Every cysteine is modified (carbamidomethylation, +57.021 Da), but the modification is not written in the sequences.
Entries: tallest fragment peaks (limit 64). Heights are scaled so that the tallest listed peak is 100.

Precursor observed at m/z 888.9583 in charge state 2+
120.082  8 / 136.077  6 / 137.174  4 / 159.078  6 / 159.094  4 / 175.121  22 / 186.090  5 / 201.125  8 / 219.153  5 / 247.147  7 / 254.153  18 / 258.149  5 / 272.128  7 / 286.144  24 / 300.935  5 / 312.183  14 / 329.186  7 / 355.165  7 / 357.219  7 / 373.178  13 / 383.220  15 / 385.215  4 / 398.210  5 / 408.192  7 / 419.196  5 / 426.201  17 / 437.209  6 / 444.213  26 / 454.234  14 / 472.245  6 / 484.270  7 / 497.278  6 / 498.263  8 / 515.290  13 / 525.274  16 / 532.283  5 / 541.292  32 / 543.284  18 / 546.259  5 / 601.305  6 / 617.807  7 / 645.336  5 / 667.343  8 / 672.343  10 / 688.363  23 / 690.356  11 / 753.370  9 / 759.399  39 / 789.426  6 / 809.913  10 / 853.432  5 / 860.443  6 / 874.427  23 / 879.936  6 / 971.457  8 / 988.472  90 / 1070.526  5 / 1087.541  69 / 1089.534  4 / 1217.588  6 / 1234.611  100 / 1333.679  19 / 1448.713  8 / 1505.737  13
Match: ASLGDVFVNDAFGTAHR
Posterior probability: 90%
Modified residues: none | Formula: C78H117N23O25 | Calculated monoisotopic mass: 1775.8591 Da | Precursor error: +24.2 ppm | Matched intensity: 86%
What each peak is:
120.082  8 immonium F / 136.077  6 n/a / 137.174  4 n/a / 159.078  6 b2 / 159.094  4 n/a / 175.121  22 y1 / 186.090  5 n/a / 201.125  8 SL internal / 219.153  5 VF-CO internal / 247.147  7 VF internal / 254.153  18 b3-H2O / 258.149  5 SLG internal / 272.128  7 GDV internal / 286.144  24 LGD internal / 300.935  5 n/a / 312.183  14 y2 / 329.186  7 b4 / 355.165  7 n/a / 357.219  7 n/a / 373.178  13 SLGD internal / 383.220  15 y3 / 385.215  4 LGDV internal / 398.210  5 n/a / 408.192  7 n/a / 419.196  5 GDVF internal / 426.201  17 b5-H2O / 437.209  6 n/a / 444.213  26 b5 / 454.234  14 n/a / 472.245  6 n/a / 484.270  7 y4 / 497.278  6 n/a / 498.263  8 n/a / 515.290  13 a6 / 525.274  16 b6-H2O / 532.283  5 n/a / 541.292  32 y5 / 543.284  18 b6 / 546.259  5 n/a / 601.305  6 n/a / 617.807  7 y11^2+ / 645.336  5 n/a / 667.343  8 y12^2+ / 672.343  10 b7-H2O / 688.363  23 y6 / 690.356  11 b7 / 753.370  9 y14^2+ / 759.399  39 y7 / 789.426  6 b8 / 809.913  10 y15^2+ / 853.432  5 y16^2+ / 860.443  6 n/a / 874.427  23 y8 / 879.936  6 precursor-H2O^2+ / 971.457  8 n/a / 988.472  90 y9 / 1070.526  5 n/a / 1087.541  69 y10 / 1089.534  4 b11 / 1217.588  6 y11-NH3 / 1234.611  100 y11 / 1333.679  19 y12 / 1448.713  8 y13 / 1505.737  13 y14

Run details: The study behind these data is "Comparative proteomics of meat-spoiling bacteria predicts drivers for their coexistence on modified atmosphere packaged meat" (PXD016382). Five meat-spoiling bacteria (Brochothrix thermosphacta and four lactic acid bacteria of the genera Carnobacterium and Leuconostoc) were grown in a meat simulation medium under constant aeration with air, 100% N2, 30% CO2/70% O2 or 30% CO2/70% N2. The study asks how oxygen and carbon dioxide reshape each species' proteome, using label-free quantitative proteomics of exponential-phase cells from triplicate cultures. Conditions of this sample: material: bacterial cells; medium: meat simulation medium; time: exponential growth phase. The protein sample was treated with trypsin for digestion. Acquisition: HCD on Q Exactive HF-X.